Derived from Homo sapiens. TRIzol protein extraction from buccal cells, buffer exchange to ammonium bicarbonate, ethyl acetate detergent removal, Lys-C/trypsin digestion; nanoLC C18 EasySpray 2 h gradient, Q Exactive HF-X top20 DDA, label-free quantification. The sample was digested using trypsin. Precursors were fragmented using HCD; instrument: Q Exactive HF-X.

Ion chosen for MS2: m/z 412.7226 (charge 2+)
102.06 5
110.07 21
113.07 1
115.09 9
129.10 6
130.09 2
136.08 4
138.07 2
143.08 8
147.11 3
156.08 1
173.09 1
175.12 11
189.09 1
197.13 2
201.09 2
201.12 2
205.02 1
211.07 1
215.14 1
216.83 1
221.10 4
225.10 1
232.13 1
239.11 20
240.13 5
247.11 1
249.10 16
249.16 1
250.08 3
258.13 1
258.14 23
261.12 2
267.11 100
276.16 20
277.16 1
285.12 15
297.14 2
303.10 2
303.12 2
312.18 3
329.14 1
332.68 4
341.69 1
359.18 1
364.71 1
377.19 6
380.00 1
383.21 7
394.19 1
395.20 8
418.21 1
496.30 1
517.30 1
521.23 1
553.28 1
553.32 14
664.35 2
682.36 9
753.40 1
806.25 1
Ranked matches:
1. AAEGLAHR - confident, 99%
Mods: none
Bonds covered: 7 of 7
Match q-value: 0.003
Protein match: Protein FAM25A (FAM25A, B3EWG3)
Observed mass: 823.431 Da
Order taken from the database: none
Annotation: 102.06 imm E | 110.07 imm H | 115.09 a2 | 143.08 b2 | 175.12 y1 | 277.16 y5^2+ | 312.18 y2 | 329.14 b4 | 332.68 y6-H2O^2+ | 341.69 y6^2+ | 383.21 y3 | 496.30 y4 | 553.32 y5 | 664.35 y6-H2O | 682.36 y6 | 753.40 y7